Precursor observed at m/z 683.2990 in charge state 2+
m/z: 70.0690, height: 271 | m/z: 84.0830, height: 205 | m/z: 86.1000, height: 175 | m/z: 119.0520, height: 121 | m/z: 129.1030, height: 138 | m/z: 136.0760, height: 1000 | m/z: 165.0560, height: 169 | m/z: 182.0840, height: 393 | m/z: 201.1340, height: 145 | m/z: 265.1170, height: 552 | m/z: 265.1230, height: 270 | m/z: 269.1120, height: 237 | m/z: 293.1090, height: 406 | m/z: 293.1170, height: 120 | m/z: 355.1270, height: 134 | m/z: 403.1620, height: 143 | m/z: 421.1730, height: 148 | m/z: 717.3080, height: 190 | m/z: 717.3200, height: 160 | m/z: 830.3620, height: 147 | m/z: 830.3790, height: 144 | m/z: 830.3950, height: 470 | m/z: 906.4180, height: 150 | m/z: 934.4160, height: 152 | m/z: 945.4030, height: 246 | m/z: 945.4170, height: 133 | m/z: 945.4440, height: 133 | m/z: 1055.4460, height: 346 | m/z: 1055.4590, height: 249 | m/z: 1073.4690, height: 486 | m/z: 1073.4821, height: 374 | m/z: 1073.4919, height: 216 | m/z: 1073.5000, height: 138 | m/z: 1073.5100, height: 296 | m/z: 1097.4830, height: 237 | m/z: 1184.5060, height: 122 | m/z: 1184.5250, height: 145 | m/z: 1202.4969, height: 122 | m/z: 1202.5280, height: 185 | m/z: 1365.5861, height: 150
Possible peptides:
* YEQDIREYSY, probability 0.99
Error: -3.7 ppm
Share of listed intensity explained: 47%
Neutral mass: 1364.583 Da
Residues whose order the peaks leave open: R6-E7
Fragment annotation: 136.0760 [immonium Y], 265.1170 [a2], 830.3950 [y6], 182.0840 [y1], 1055.4590 [y8-H2O], 1097.4830 [b8], 269.1120 [y2], 1073.4919 [y8], 1202.5280 [y9], 717.3200 [y5], 934.4160 [b7], 421.1730 [b3], 1184.5250 [b9], 403.1620 [b3-H2O], 945.4440 [y7], 293.1170 [b2]

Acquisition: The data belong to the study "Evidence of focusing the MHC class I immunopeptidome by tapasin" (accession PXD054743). Origin (species): Homo sapiens. Recorded for this sample: strain: LCL 721.220; material: B-lymphoblast cell line; genotype: HLA-B*44:02 with tapasin; extract: MHC class I immunoaffinity purified peptides, acid eluted; fraction: 2. No protease step here; the peptides were measured undigested. Instrument for these spectra: TripleTOF 5600.